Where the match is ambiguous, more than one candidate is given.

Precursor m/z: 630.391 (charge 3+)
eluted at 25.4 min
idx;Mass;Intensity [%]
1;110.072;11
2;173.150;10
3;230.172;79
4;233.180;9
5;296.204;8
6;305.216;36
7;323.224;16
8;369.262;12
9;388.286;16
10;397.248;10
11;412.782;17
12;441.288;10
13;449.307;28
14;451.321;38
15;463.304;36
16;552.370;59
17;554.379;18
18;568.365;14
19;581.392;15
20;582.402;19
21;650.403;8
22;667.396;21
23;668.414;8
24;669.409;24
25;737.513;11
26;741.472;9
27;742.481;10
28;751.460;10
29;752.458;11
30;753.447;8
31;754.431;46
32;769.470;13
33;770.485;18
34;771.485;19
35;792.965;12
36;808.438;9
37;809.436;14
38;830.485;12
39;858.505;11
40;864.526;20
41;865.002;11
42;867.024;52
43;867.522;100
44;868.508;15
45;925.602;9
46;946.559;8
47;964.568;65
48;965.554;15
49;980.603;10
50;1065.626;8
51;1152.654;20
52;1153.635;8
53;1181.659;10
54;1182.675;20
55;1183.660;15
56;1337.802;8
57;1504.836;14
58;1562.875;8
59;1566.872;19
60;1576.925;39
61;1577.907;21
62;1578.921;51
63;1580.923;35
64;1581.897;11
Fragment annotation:
  451.321 y1
  552.370 y2
  667.396 y3
  754.431 y4
  867.522 y5
  964.568 y6
  1065.626 y7
  1152.654 y8
  737.513 b1
  369.262 b1^2
  412.782 b2^2
  925.602 b3
  463.304 b3^2
  568.365 b5^2
  1337.802 b7
  669.409 b7^2
  946.559 y6-H2O
  305.216 intact tag
Candidate: [TMTpro]-K[TMTpro]STPLSDTK[TMTpro] - 99%
Modifications: a TMTpro tag on the N-terminus, a TMTpro tag on K1 and a TMTpro tag on K9
Chemical formula: C65[13C]21H148N14[15N]6O25
Calculated mass: 1888.1451 Da
Backbone bonds with an ion: 8 of 8
Source protein: Microtubule-associated protein 1B (Map1b, P14873)
Residues: 739-747
Protein's organism: Mus musculus
Neutral mass: 1888.151 Da
Order taken from the database: none

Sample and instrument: Organism(s): Mus musculus. Experimental condition: material: medial prefrontal cortex. The digesting enzyme was trypsin. Mass spectrometer used: Orbitrap Fusion Lumos.